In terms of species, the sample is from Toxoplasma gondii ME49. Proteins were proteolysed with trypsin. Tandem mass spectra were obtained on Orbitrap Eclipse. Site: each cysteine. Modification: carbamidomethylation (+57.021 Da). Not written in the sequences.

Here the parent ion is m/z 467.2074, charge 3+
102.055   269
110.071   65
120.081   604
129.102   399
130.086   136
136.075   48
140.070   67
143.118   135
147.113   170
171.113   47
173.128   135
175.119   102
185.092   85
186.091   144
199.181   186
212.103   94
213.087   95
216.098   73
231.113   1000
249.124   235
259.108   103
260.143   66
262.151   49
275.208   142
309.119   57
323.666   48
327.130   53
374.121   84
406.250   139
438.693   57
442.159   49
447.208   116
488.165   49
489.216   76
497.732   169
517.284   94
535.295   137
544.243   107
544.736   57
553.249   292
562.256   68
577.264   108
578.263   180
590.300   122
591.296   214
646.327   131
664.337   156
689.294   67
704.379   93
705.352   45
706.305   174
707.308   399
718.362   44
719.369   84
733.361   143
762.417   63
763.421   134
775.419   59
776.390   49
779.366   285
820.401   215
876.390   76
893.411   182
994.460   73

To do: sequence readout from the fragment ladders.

The precursor ion (m/z 467.2074, charge 3+) has a neutral mass of 1398.600 Da.

In the y series, reading runs from the C-terminus and begins at water plus a proton (19.018):
y1 147.113: +128.095 = K
y2 275.208: +128.095 = K
y3 406.250: +131.042 = M
y4 535.295: +129.045 = E
y5 664.337: +129.042 = E
y6 779.366: +115.029 = D
y7 893.411: +114.045 = N
y8 994.460: +101.049 = T
Remaining mass between the last y ion and MH+: 405.15 = a gap, not read here

The steps fix <gap 405.15>TNDEEMKK, where a mass stands for residues that they leave open.

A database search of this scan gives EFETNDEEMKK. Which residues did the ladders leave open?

EFE accounts for the 405.15 gap (calc. 405.154).
Total: 1398.597 Da calculated, 1398.600 Da from the precursor.

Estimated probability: 99%
Peak assignments: 120.081 [imm. F] | 129.102 [y1-H2O] | 553.249 [y9-H2O^2] | 779.366 [y6] | 102.055 [a1] | 249.124 [a2] | 893.411 [y7] | 147.113 [y1] | 497.732 [y8^2] | 664.337 [y5] | 275.208 [y2] | 406.250 [y3] | 535.295 [y4] | 130.086 [y1-NH3] | 646.327 [y5-H2O] | 447.208 [y7^2] | 259.108 [b2-H2O] | 517.284 [y4-H2O] | 374.121 [internal DEE] | 489.216 [y8-NH3^2] | 876.390 [y7-NH3] | 216.098 [internal TN] | 994.460 [y8] | 562.256 [y9^2] | 260.143 [internal MK] | 438.693 [y7-NH3^2] | 488.165 [internal NDEE] | 323.666 [y5-H2O^2]